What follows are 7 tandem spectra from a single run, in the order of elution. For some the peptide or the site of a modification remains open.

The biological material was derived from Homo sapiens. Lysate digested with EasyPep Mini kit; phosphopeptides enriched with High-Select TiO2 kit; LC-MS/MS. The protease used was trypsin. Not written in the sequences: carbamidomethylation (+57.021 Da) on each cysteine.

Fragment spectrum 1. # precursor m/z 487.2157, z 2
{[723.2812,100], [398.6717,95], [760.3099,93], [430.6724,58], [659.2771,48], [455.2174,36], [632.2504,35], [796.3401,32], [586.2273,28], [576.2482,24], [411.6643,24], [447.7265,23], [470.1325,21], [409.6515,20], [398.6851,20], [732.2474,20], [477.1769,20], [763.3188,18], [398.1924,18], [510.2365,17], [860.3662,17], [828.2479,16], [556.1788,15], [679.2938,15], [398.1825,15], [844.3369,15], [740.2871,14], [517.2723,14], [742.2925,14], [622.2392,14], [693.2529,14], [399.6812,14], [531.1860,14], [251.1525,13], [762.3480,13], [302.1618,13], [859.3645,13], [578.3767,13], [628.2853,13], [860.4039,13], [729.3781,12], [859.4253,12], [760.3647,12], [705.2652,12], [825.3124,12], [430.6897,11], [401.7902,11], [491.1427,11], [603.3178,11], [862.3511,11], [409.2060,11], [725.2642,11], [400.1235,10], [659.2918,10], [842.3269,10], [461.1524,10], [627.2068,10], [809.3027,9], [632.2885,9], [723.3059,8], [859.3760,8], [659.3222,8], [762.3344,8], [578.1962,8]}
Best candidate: IHM[+15.9949]VY[+79.9663]SK, probability 0.99
Modified residues: oxidation on M3 and phosphorylation on Y5; Precursor mass error: +2.9 ppm; Bonds covered: 5 of 6; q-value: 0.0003; Measured neutral mass: 972.417 Da
Labelled peaks: b2 = 251.1525 | b3 = 398.1825 | y6-CH4SO++ = 398.6717 | y6++ = 430.6724 | precursor-CH4SO++ = 455.2174 | y3 = 477.1769 | y4 = 576.2482 | internal HM[+15.9949]VY[+79.9663] = 627.2068 | y5-H2O = 705.2652 | y5 = 723.2812 | b5 = 740.2871 | b6-CH4SO = 763.3188 | y6-CH4SO = 796.3401 | b6-H2O = 809.3027 | y6-H2O = 842.3269

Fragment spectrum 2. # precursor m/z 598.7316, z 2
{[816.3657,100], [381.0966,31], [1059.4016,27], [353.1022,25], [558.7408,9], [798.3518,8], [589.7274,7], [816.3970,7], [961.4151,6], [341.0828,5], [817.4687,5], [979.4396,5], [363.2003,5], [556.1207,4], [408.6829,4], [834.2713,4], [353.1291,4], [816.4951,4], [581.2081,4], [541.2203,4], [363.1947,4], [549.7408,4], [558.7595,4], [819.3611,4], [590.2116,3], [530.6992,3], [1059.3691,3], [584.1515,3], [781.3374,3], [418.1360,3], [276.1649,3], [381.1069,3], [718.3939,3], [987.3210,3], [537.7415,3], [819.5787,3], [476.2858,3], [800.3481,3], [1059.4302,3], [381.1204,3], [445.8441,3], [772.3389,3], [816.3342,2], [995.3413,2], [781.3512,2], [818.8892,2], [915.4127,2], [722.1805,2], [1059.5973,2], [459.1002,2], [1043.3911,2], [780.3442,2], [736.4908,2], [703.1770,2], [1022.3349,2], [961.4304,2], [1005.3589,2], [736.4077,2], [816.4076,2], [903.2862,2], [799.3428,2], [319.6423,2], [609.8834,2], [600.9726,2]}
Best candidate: HY[+79.9663]PY[+79.9663]ISTR, probability 0.99
Modified residues: phosphorylation on Y2 and phosphorylation on Y4; Precursor mass error: +1.8 ppm; Bonds covered: 6 of 7; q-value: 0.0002; Measured neutral mass: 1195.449 Da
Labelled peaks: y2 = 276.1649 | a2 = 353.1022 | y3 = 363.2003 | b2 = 381.0966 | y6++ = 408.6829 | y4 = 476.2858 | precursor-H3PO4++ = 549.7408 | precursor-H2O++ = 589.7274 | precursor-NH3++ = 590.2116 | b4-H2O = 703.1770 | y6-H2O = 798.3518 | y6-NH3 = 799.3428 | y6 = 816.3657 | b5 = 834.2713 | b6-H2O = 903.2862 | b7 = 1022.3349 | y7 = 1059.4016

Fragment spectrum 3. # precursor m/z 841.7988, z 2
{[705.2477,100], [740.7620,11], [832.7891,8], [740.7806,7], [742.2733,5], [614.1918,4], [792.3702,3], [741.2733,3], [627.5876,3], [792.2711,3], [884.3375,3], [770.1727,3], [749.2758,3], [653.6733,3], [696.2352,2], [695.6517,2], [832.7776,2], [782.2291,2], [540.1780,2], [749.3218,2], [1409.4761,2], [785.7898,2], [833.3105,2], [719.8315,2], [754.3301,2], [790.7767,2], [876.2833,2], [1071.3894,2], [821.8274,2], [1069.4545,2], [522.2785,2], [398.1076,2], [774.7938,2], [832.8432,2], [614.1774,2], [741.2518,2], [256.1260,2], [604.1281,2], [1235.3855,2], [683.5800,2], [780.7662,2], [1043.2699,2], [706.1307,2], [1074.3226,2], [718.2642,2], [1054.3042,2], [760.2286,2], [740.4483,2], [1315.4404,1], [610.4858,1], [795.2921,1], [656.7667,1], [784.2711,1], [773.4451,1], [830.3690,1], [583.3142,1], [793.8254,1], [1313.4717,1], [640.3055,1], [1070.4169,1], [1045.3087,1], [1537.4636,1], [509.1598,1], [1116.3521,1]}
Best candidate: DSAPY[+79.9663]GEY[+79.9663]GSWYK, probability 0.90
Modified residues: phosphorylation on Y5 and phosphorylation on Y8; Precursor mass error: +5.4 ppm; Bonds covered: 5 of 12; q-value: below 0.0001; Measured neutral mass: 1681.583 Da
Labelled peaks: internal SAP = 256.1260 | internal PY[+79.9663]G = 398.1076 | b5 = 614.1918 | y5 = 640.3055 | y10-H2O++ = 696.2352 | y10++ = 705.2477 | y11++ = 740.7620 | b7-H2O = 782.2291 | y12++ = 784.2711 | precursor-H2O++ = 832.7891 | b8 = 1043.2699 | y10 = 1409.4761

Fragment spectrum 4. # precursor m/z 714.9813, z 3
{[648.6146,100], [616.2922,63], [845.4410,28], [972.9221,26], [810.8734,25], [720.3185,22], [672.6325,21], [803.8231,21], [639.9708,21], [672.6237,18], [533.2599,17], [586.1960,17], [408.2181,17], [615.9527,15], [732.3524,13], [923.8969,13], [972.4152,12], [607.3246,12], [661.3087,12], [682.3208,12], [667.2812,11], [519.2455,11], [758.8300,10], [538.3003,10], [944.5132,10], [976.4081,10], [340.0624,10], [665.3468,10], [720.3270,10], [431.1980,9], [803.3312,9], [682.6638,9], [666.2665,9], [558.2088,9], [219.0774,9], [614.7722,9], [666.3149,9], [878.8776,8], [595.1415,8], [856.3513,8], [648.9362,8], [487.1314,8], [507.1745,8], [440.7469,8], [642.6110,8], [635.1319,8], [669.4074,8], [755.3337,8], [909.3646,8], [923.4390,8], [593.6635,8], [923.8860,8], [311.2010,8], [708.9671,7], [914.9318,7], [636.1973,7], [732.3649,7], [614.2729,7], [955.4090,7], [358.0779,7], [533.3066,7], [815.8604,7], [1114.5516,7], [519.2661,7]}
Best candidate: AGAPGALS[+79.9663]PSY[+79.9663]DGGLHGLQSK, probability 0.55; else AGAPGALSPSY[+79.9663]DGGLHGLQS[+79.9663]K, probability 0.15; else AGAPGALS[+79.9663]PS[+79.9663]YDGGLHGLQSK, probability 0.05; else AGAPGALS[+79.9663]PSYDGGLHGLQS[+79.9663]K, probability 0.05
Localization is not certain.
Measured neutral mass: 2141.922 Da
Labelled peaks (best match): b7 = 538.3003 | b8-H3PO4 = 607.3246 | y18+++ = 648.6146 | precursor-H3PO4+++ = 682.3208 | precursor-H2O+++ = 708.9671 | y14++ = 803.3312 | y15-H3PO4++ = 810.8734 | y18-H3PO4++ = 923.4390 | y17++ = 923.8969 | b19++ = 955.4090 | y18++ = 972.4152 | y18++ isotope = 972.9221

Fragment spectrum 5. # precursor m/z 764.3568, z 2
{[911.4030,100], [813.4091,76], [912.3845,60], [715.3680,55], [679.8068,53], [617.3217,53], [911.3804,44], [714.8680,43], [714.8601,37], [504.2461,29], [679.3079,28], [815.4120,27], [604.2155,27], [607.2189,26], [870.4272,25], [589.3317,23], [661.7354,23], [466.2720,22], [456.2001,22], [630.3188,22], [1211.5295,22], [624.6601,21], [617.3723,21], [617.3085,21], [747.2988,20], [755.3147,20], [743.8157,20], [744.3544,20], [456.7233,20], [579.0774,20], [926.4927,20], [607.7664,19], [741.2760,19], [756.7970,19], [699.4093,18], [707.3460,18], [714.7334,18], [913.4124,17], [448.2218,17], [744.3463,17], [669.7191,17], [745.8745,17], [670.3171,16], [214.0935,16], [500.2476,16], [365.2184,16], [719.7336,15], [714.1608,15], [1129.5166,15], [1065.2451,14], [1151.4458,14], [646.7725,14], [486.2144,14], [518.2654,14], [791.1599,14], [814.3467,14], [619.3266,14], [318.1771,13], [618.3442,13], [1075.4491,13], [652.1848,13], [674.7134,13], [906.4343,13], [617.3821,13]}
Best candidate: AVFGELPS[+79.9663]GGGTVEK, probability 0.55; else AVFGELPSGGGT[+79.9663]VEK, probability 0.35
Localization is not certain.
Measured neutral mass: 1526.699 Da
Labelled peaks (best match): b3 = 318.1771 | y9++ = 456.2001 | b5 = 504.2461 | a6 = 589.3317 | b6 = 617.3217 | y7-NH3 = 630.3188 | y13++ = 679.3079 | precursor-H3PO4++ = 715.3680 | y9-H3PO4 = 813.4091 | y8 = 814.3467 | y9 = 911.3804 | y10-H3PO4 = 926.4927

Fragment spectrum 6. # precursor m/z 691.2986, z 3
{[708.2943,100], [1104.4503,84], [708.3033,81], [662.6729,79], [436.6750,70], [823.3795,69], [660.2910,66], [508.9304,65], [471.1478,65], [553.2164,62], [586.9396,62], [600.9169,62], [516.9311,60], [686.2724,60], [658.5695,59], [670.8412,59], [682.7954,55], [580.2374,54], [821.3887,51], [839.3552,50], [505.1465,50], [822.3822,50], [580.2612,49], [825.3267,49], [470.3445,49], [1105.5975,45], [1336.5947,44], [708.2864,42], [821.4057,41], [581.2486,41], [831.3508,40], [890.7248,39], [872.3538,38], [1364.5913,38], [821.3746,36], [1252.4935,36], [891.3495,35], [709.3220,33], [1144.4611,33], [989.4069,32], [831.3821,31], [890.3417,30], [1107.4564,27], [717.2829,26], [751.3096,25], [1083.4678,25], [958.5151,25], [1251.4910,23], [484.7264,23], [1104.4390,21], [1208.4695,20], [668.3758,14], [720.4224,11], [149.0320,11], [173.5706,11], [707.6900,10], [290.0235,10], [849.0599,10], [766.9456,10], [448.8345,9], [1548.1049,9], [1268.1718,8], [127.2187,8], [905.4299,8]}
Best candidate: Y[+79.9663]YRPTEVDFLQGDCTK, probability 0.70; else YY[+79.9663]RPTEVDFLQGDCTK, probability 0.15
Localization is not certain.
Measured neutral mass: 2070.874 Da
Labelled peaks (best match): b6-H2O++ = 436.6750 | y8++ = 484.7264 | y5 = 580.2374 | b10++ = 682.7954 | y6 = 708.2943 | y7 = 821.3887 | b6 = 890.3417 | b7 = 989.4069 | y9 = 1083.4678 | b8 = 1104.4390 | b9 = 1251.4910 | a10 = 1336.5947 | b10 = 1364.5913

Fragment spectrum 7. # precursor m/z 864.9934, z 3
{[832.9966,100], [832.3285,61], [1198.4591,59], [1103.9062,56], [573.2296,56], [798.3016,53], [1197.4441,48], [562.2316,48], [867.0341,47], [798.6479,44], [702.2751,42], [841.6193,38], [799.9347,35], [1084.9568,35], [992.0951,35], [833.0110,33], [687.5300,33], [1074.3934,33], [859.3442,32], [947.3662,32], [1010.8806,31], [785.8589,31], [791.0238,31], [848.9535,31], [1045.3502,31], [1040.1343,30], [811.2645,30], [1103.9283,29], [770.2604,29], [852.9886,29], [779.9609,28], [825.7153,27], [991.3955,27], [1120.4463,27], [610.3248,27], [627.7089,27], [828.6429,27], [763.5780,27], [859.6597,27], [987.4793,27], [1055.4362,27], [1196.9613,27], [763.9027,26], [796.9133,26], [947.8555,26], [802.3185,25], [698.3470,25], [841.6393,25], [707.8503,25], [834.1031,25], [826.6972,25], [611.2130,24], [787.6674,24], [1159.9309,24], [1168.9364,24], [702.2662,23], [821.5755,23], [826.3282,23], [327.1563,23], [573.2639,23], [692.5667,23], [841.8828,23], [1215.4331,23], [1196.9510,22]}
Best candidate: AEGEWEDQEALDY[+79.9663]FS[+79.9663]DKESGK, probability 0.50; else AEGEWEDQEALDY[+79.9663]FSDKES[+79.9663]GK, probability 0.30; else AEGEWEDQEALDYFS[+79.9663]DKES[+79.9663]GK, probability 0.10
Localization is not certain.
Measured neutral mass: 2591.958 Da
Labelled peaks (best match): b5 = 573.2296 | b6 = 702.2751 | y19+++ = 798.3016 | precursor-H3PO4+++ = 832.3285 | y16++ = 1010.8806 | b9 = 1074.3934 | y17++ = 1103.9062 | y18-NH3++ = 1159.9309 | y19++ = 1196.9510 | y19++ isotope = 1197.4441 | b20-NH3++ = 1215.4331